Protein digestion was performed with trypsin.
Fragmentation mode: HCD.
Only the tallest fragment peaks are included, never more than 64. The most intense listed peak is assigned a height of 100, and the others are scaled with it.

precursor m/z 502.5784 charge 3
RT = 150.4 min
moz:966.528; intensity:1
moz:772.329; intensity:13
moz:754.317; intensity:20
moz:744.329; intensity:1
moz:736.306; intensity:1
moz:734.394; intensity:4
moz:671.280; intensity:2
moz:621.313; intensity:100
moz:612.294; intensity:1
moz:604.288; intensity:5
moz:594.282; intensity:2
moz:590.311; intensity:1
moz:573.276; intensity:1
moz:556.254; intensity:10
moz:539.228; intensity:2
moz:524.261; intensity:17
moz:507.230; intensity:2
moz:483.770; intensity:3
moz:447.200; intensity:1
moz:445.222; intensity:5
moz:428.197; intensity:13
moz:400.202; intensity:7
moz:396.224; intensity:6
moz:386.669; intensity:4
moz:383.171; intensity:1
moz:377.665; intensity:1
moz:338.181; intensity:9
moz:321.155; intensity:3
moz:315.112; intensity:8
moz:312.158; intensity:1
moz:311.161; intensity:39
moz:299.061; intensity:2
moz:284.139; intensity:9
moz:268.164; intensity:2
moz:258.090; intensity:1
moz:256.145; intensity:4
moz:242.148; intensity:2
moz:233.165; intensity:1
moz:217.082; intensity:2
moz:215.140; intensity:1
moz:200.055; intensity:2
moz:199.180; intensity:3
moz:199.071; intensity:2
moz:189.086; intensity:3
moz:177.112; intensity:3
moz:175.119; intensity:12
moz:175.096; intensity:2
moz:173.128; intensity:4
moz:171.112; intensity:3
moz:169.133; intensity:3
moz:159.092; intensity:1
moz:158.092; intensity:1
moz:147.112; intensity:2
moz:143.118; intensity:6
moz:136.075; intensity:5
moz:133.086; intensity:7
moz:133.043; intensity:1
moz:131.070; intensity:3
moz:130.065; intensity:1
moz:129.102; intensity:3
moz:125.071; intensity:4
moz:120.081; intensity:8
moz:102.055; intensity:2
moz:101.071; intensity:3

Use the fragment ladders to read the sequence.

Charge 3+ and m/z 502.5784 put the neutral mass of the precursor at 1504.713 Da.

Beginning at water plus a proton (19.018), read the y ions from the C-terminus:
y1 175.119: +156.101 = R
y2 338.181: +163.062 = Y
y3 524.261: +186.080 = W
y4 621.313: +97.052 = P
y5 734.394: +113.081 = L/I
From the end of the y ladder to the whole peptide (MH+): 771.33 = a gap that this step does not resolve

b ions, from the N-terminus, starting at a proton (1.007):
b2 258.090: +257.083 = a gap, perhaps C(+57.02) + P, or E + Q
b3 315.112: +57.022 = G
b4 428.197: +113.085 = L/I
b5 556.254: +128.057 = Q
b6 671.280: +115.026 = tentatively D
b7 772.329: +101.049 = T

Sequence with mass gaps: <257.083>GLQ<115.026>TLPWYR. Each L may be isoleucine.

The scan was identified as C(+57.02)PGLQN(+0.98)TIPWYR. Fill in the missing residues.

- C(+57.02)P: calculated 257.083, observed 257.083
- N(+0.98): calculated 115.027, observed 115.026
The whole peptide comes to 1504.713 Da, against 1504.713 measured.

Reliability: fairly confident
Close rivals: C(+57.02)PGLQ(+0.98)NTIPWYR (doubtful)
Matched peaks (first sequence):
101.07  imm. Q
133.04  a1
136.08  imm. Y
143.12  internal-GL-CO
158.09  y1-NH3
159.09  imm. W
171.11  internal-GL
175.12  y1
189.09  internal-N(+0.98)T-CO
199.07  internal-N(+0.98)T-H2O
215.14  internal-TI
217.08  internal-N(+0.98)T
242.15  internal-LQ
256.15  internal-PW-CO
258.09  b2
268.16  internal-PGL
284.14  internal-PW
311.16  y4(2+)
315.11  b3
321.16  y2-NH3
338.18  y2
396.22  internal-PGLQ
400.20  a4
428.20  b4
447.20  internal-PWY
507.23  y3-NH3
524.26  y3
539.23  b5-NH3
556.25  b5
604.29  y4-NH3
612.29  internal-PGLQN(+0.98)T
621.31  y4
671.28  b6
734.39  y5
744.33  a7
754.32  b7-H2O
772.33  b7